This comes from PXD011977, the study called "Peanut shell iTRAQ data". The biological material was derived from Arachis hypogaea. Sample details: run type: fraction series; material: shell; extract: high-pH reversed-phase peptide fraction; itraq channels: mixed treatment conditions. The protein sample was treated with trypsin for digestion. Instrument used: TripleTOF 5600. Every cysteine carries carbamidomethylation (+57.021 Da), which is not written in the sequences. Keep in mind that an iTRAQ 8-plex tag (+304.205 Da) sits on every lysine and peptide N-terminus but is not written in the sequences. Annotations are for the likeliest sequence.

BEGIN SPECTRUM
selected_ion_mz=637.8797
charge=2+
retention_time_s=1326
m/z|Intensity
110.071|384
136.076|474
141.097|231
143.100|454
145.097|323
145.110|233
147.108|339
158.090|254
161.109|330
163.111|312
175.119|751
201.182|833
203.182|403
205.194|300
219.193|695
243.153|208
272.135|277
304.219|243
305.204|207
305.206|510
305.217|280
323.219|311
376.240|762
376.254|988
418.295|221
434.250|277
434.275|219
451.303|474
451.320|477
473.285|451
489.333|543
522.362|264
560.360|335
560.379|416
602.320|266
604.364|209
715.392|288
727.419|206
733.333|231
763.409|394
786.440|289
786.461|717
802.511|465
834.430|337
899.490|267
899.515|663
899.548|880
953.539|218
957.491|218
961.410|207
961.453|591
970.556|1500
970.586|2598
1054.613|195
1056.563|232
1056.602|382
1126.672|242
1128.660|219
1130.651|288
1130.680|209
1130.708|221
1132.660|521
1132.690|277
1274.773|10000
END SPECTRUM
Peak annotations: y1 +R at 175.119; y4 +LAN at 473.285; y5 +E at 602.320; y7 +AL at 786.440; y8 +L at 899.515; b1 +A at 376.254; b2 +L at 489.333; b3 +A at 560.379; b5 +LE at 802.511; y1-NH3 at 158.090; y2-NH3 at 272.135; prec at 1274.773
Top hit: ALALELANR, fairly confident, 90%
Mods: only the fixed ones
Monoisotopic mass: 1273.7661 Da
Cleavages seen: 6 of 8
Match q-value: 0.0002
Measured neutral mass: 1273.745 Da
Residues the ladder does not order: L6-N8